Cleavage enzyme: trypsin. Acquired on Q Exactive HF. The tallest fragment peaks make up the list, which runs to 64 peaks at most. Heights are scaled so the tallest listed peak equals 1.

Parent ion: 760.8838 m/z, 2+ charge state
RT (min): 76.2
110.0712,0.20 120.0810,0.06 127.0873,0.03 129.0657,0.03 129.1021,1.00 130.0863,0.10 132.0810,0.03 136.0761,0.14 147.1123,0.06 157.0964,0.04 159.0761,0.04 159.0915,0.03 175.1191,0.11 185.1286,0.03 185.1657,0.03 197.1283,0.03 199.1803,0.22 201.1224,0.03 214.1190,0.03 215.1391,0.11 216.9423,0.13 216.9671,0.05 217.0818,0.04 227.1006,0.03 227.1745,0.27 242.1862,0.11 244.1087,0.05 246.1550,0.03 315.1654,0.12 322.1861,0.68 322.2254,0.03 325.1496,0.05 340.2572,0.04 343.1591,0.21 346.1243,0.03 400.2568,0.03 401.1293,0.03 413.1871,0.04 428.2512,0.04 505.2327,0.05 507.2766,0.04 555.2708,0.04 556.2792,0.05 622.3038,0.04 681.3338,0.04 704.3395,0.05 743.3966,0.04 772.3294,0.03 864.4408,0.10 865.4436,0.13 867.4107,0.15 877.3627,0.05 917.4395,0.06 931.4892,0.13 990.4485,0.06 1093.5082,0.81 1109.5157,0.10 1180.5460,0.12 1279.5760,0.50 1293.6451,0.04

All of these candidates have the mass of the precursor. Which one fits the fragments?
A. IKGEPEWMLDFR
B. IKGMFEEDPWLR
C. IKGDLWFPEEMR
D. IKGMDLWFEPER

Candidate A. The b and y ion matches total 9 for A, 4 for B, 4 for C and 4 for D.

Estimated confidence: high
Labelled peaks:
120.0810,imm(F)
159.0915,imm(W)
175.1191,y1
242.1862,b2
315.1654,int KGE
322.1861,y2
400.2568,a4
428.2512,b4
681.3338,y5
704.3395,y11²⁺
772.3294,int PEWMLD
867.4107,y6
1093.5082,y8
1279.5760,y10